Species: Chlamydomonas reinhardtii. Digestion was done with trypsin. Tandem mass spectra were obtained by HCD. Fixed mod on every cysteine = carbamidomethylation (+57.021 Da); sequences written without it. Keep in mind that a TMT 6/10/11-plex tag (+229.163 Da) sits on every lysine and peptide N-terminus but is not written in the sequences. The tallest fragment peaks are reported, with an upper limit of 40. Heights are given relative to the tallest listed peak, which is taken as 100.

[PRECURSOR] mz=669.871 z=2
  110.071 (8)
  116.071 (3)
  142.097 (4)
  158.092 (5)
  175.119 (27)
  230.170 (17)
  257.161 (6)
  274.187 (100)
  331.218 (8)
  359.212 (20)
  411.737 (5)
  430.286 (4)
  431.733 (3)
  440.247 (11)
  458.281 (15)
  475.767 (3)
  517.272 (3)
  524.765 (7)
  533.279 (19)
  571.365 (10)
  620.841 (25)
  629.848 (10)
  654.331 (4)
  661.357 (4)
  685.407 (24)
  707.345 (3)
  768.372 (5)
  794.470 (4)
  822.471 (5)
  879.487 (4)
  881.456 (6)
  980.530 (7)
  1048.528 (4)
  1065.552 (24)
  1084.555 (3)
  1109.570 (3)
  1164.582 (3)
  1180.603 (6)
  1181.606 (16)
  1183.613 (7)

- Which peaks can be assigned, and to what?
  y1+ +R = 175.119 | y2+ +V = 274.187 | y5+ +GAD = 517.272 | y6+ +H = 654.331 | y7+ +N = 768.372 | y8+ +L = 881.456 | y9+ +V = 980.530 | b1+ +E = 359.212 | b2+ +V = 458.281 | b3+ +L = 571.365 | b4+ +N = 685.407 | b5+ +H = 822.471 | b5++ = 411.737 | b6+ +G = 879.487 | b6++ = 440.247 | b7++ +A = 475.767 | b8+ +D = 1065.552 | b8++ = 533.279 | y1-NH3+ = 158.092 | y2-NH3+ = 257.161 | b6-NH3++ = 431.733 | b8-NH3+ = 1048.528 | b8-NH3++ = 524.765 | a1+ = 331.218 | a2+ = 430.286 | a5+ = 794.470 | precursor-NH3++ = 661.357 | Imm-H = 110.071 | tag ion = 230.170

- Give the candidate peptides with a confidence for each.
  {"EVLNHGADVR": "99%"}

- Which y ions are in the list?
  y1, y2, y5, y6, y7, y8 and y9.

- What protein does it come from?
  Inner-arm dynein f/I1 light chain (MOT7, A0A2K3E783), residues 99 to 108.

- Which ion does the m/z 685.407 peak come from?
  m/z 685.407 is identified as b4+, representing the first 4 residues (EVLN), charge 1+.

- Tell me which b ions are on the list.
  b1, b2, b3, b4, b5, b6, b7 and b8.